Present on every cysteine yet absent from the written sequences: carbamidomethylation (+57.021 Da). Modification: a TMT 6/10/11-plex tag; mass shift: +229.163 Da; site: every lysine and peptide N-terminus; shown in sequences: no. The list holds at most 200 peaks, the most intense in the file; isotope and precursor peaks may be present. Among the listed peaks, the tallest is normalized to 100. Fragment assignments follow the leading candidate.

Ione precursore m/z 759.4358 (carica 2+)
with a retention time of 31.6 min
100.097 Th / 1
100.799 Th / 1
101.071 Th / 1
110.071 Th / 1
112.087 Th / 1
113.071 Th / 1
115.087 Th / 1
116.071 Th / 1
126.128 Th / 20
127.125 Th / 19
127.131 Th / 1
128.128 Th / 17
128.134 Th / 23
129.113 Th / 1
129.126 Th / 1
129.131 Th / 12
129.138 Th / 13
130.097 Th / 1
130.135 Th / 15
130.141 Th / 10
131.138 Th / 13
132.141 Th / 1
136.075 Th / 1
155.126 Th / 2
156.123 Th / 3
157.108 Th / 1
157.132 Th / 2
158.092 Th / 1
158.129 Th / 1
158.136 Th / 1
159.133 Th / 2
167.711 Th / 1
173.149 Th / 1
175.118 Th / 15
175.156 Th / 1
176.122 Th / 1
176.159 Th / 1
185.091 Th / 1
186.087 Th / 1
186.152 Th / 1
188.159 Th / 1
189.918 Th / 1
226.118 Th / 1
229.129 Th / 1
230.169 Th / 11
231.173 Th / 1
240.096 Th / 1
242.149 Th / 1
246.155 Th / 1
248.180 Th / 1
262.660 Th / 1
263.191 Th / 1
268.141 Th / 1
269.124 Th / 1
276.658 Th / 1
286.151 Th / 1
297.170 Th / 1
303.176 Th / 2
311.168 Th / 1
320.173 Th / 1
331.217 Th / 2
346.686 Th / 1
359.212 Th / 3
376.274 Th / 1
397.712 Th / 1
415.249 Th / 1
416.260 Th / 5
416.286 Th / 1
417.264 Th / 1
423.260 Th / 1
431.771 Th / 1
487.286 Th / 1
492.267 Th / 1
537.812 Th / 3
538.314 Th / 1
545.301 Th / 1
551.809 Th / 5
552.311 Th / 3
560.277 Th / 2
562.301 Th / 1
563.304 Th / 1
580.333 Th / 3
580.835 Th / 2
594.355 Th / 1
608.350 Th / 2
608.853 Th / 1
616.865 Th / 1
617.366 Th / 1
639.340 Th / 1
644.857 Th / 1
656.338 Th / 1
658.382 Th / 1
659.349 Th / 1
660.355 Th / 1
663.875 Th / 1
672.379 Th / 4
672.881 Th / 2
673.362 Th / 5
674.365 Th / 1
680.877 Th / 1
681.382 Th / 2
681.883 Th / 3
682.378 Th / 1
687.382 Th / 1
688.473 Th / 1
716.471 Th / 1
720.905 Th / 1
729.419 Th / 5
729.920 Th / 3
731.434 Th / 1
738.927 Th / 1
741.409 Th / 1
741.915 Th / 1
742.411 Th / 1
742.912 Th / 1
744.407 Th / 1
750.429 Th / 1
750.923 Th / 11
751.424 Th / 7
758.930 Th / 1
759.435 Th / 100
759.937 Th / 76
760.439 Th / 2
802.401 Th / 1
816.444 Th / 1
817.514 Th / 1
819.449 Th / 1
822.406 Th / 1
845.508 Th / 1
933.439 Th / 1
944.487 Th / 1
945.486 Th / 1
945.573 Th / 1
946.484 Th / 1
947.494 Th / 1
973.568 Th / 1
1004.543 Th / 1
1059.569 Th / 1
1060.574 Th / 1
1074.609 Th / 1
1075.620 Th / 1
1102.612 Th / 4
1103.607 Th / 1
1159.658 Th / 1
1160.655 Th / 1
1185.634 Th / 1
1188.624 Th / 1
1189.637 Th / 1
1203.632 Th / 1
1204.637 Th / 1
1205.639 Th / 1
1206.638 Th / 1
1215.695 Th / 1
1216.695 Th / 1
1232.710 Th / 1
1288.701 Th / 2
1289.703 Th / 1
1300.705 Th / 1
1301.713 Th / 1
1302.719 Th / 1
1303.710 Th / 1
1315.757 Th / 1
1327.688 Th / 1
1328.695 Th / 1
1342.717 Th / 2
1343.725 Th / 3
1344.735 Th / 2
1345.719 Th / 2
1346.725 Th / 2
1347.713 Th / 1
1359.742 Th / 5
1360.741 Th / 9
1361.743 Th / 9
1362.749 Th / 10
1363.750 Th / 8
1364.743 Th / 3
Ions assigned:
y1 +R 175.118
y2 +Q 303.176
y3 +L 416.260
y4 +E 545.301
y5 +Q 673.362
y6 +E 802.401
y7 +K 1159.658
y7 2+ 580.333
b1 +E 359.212
b2 +K 716.471
b3 +E 845.508
b4 +Q 973.568
b4 2+ 487.286
b5 +E 1102.612
b5 2+ 551.809
b6 +L 1215.695
b6 2+ 608.350
b7 2+ +Q 672.379
y1-H2O 157.108
y1-NH3 158.092
y2-NH3 286.151
y5-NH3 656.338
a1 331.217
a2 688.473
a3 817.514
a4 945.573
a5 1074.609
precursor-H2O 2+ 750.429
precursor-NH3 2+ 750.923
precursor 2+ 759.435
internal-KEQE 744.407
Q immonium 101.071
R-NH3 immonium 112.087
R immonium 129.113
cleaved tag 230.169
tag reporter 126.128
tag reporter 127.125
tag reporter 127.131
tag reporter 128.128
tag reporter 128.134
tag reporter 129.126
tag reporter 129.131
tag reporter 129.138
tag reporter 130.135
tag reporter 130.141
tag reporter 131.138
tag reporter iso1 132.141
y1 iso1 176.122
cleaved tag iso1 231.173
y3 iso1 417.264
b5 2+ iso1 552.311
y7 2+ iso1 580.835
b6 2+ iso1 608.853
b7 2+ iso1 672.881
y5 iso1 674.365
precursor-NH3 2+ iso1 751.424
precursor 2+ iso1 759.937
precursor 2+ iso2 760.439
a5 iso1 1075.620
b5 iso1 1103.607
y7 iso1 1160.655
b6 iso1 1216.695
Assignment: EKEQELQR
Estimated probability: 0.99
Mods: only the fixed ones | Molecular formula: C59[13C]8H114N16[15N]2O21 | Monoisotopic mass: 1516.8615 Da | Cleavages seen: 7 of 7 | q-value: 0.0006 | Protein match: Protein PRRC2C (Prrc2c, Q3TLH4) | Residues: 551-558 | Precursor neutral mass: 1516.857 Da

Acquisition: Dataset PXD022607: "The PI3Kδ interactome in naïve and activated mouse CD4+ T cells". The sample analysed here came from Mus musculus. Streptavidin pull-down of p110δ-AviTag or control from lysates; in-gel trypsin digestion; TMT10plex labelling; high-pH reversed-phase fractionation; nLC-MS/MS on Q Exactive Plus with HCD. Sample conditions: material: CD4+ T cell blasts; extract: streptavidin affinity purification; mixed: p110δ-AviTag vs control pull-down, unstimulated vs TCR-stimulated. Digestion: trypsin. Instrument = Q Exactive Plus; fragmentation = HCD.